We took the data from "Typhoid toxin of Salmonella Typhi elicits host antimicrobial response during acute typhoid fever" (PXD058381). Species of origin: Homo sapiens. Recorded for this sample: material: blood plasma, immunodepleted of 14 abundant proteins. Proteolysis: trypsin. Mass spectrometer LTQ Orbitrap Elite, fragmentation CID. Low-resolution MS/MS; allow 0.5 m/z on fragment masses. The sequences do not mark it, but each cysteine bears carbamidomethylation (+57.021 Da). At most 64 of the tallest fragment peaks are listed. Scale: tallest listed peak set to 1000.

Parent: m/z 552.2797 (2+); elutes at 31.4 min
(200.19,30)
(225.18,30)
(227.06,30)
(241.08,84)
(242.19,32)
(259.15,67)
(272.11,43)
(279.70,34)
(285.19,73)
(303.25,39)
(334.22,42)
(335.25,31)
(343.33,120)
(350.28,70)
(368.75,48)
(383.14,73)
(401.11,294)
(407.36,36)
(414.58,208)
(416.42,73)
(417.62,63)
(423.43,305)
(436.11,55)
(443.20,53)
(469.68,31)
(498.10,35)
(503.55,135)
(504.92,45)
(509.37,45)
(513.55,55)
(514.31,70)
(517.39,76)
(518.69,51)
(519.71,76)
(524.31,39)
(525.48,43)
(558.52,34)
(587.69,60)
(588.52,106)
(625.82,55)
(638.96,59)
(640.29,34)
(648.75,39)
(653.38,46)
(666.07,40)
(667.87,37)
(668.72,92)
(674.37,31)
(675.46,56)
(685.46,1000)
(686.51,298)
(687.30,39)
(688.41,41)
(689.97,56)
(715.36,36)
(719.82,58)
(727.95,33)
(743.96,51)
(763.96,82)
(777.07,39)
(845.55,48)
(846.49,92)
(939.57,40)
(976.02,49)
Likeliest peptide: EECPATLRK
How sure: 0.99
Mods: only the fixed ones; Calculated mass: 1102.5441 Da; Matched intensity: 53%; Backbone bonds with an ion: 6 of 8; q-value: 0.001; Source protein: Zinc-alpha-2-glycoprotein (AZGP1, P25311); Protein positions: 184-192; Protein's organism: Homo sapiens
Fragment matches:
685.46 → y6
423.43 → y7^2
686.51 → y6+i
401.11 → b3-H2O
414.58 → y7-H2O^2
343.33 → y6^2
588.52 → y5
241.08 → b2-H2O
517.39 → y4
416.42 → y3
259.15 → b2
845.55 → y7
688.41 → b6
939.57 → b8-H2O
303.25 → y2